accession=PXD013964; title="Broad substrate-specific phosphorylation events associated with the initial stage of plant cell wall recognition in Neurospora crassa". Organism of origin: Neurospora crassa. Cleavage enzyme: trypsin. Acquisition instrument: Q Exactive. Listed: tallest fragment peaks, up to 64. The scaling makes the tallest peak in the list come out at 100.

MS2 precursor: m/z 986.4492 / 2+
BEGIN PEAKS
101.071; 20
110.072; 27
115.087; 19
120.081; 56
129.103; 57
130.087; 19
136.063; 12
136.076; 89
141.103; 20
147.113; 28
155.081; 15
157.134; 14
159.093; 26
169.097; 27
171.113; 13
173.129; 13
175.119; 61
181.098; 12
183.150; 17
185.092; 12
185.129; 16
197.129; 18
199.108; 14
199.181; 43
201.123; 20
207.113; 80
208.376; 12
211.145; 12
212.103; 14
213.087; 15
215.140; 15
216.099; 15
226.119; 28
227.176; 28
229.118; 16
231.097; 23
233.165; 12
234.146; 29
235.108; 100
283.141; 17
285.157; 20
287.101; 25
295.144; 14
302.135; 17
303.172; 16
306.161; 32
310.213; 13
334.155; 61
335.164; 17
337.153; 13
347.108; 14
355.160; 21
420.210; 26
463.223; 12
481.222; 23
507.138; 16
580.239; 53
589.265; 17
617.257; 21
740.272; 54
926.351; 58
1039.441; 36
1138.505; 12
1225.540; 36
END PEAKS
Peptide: YALDNGISVIWC(cam)C(cam)GESK
How sure: 99%
Mods: carbamidomethylation on C12 and carbamidomethylation on C13
Molecular formula: C85H130N22O28S2
Calculated monoisotopic mass: 1970.8866 Da
Error: -1.4 ppm
Share of listed intensity explained: 47%
Cleavages seen: 11 of 16
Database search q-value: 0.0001
Protein: Triosephosphate isomerase (tpi-1, Q7S2Z9)
Residues: 115-131
Neutral mass: 1970.884 Da
Order taken from the database: Y1-A2, L3-D4, N5-I7, G14-E15
Matched peaks: [(235.11, "b2"), (136.08, "imm Y"), (207.11, "a2"), (926.35, "y7"), (129.10, "y1-H2O"), (740.27, "y6"), (580.24, "y5"), (1225.54, "y10"), (1039.44, "y8"), (234.15, "y2"), (147.11, "y1"), (420.21, "y4"), (159.09, "imm W"), (287.10, "DNG internal"), (617.26, "b6-NH3"), (285.16, "NGI internal"), (130.09, "y1-NH3"), (507.14, "C(cam)C(cam)GE internal"), (1138.51, "y9"), (463.22, "b4")]